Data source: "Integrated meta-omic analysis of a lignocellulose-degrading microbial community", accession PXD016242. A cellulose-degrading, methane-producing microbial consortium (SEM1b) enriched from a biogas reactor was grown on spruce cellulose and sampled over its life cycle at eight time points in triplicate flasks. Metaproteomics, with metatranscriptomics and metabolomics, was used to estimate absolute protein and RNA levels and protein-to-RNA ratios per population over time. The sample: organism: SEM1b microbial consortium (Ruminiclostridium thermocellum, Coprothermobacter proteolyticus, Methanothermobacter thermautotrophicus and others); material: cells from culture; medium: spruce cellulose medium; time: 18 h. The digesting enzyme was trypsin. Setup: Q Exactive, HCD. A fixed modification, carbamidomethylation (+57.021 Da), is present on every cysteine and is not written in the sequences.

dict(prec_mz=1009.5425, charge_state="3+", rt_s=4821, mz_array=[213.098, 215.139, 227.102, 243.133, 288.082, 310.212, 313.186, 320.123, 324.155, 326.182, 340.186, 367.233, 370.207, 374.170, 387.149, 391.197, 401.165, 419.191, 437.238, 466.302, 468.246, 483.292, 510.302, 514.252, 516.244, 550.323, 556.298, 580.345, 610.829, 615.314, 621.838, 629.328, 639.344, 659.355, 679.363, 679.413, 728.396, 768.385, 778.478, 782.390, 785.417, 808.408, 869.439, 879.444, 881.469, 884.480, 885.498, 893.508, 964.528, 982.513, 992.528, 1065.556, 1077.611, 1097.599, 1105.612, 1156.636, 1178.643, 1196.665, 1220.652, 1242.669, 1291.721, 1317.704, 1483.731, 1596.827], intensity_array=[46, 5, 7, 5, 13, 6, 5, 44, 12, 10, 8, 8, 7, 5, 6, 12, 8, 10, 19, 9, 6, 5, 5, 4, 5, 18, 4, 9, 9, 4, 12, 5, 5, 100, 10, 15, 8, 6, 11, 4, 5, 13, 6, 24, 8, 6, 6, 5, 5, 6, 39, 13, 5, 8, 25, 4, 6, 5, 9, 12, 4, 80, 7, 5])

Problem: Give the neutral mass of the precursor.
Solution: With 1.00728 as the proton mass, (m/z − 1.00728) × 3 = 3025.606 Da.

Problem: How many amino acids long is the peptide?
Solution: Residue count: 29.

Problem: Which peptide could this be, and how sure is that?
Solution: GFDVPVLGVNVVN(deam)GDLIPPELIEEAILHG (fairly high, 95%)

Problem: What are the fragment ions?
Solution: 659.355 (y12++), 1317.704 (y12), 213.098 (y2), 320.123 (b3), 437.238 (internal-IPPE), 550.323 (internal-PPELI), 288.082 (internal-N(deam)GD), 391.197 (a4), 324.155 (internal-PPE), 419.191 (b4), 326.182 (y3), 679.363 (internal-PPELIE), 1220.652 (y11), 610.829 (y11++), 466.302 (internal-PVLGV), 580.345 (internal-PVLGVN), 728.396 (b7), 340.186 (internal-PEL), 367.233 (internal-PVLG), 881.469 (y8), 401.165 (internal-N(deam)GDL), 1097.599 (b11), 227.102 (internal-PE), 370.207 (internal-GVNV), 1483.731 (b15), 768.385 (y7), 387.149 (internal-VN(deam)GD), 1178.643 (b12-H2O), 310.212 (internal-PVL), 884.480 (b9), 1196.665 (b12), 785.417 (b8), 1596.827 (b16), 516.244 (b5), 510.302 (y5), 243.133 (internal-EL), 215.139 (internal-EL-CO), 313.186 (internal-VNV), 639.344 (y6), 615.314 (b6)

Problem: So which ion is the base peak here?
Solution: Assignment for m/z 659.355: y12++, i.e. the last 12 residues (PPELIEEAILHG), charge 2+.

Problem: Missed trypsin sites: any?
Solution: There are none.

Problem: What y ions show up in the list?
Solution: y2, y3, y5, y6, y7, y8, y11 and y12.